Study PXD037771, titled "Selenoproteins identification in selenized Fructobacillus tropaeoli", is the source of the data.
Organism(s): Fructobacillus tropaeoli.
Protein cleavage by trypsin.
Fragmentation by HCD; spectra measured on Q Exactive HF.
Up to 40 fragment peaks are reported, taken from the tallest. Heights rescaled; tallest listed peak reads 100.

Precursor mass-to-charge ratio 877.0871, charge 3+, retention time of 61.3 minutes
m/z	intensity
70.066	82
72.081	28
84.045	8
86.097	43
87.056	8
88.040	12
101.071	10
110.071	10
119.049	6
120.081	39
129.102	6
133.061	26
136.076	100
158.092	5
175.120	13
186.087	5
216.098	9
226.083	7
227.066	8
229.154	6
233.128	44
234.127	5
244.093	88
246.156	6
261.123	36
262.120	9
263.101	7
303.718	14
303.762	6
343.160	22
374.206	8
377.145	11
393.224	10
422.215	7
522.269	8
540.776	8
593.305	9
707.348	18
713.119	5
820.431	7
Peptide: DQVFVAHNVNFDYPYLNAEFAR (highly likely, 90%)
Observed mass: 2628.239 Da
Order taken from the database: D1-Q2, F4-Y13, P14-Y15
Interpreted peaks:
- immonium P, 70.066
- immonium V, 72.081
- immonium E-H2O, 84.045
- immonium L/I, 86.097
- immonium N, 87.056
- a1, 88.040
- immonium Q, 101.071
- immonium H, 110.071
- immonium F, 120.081
- immonium Y, 136.076
- y1-NH3, 158.092
- y1, 175.120
- internal-NA, 186.087
- a2, 216.098
- b2-H2O, 226.083
- b2-NH3, 227.066
- internal-YP-CO, 233.128
- b2, 244.093
- y2, 246.156
- internal-YP, 261.123
- internal-NF, 262.120
- internal-FD, 263.101
- b3, 343.160
- internal-PYL, 374.206
- internal-NFD, 377.145
- y3, 393.224
- internal-VAHN, 422.215
- y4, 522.269
- y9(2+), 540.776
- y5, 593.305
- y6, 707.348
- y7, 820.431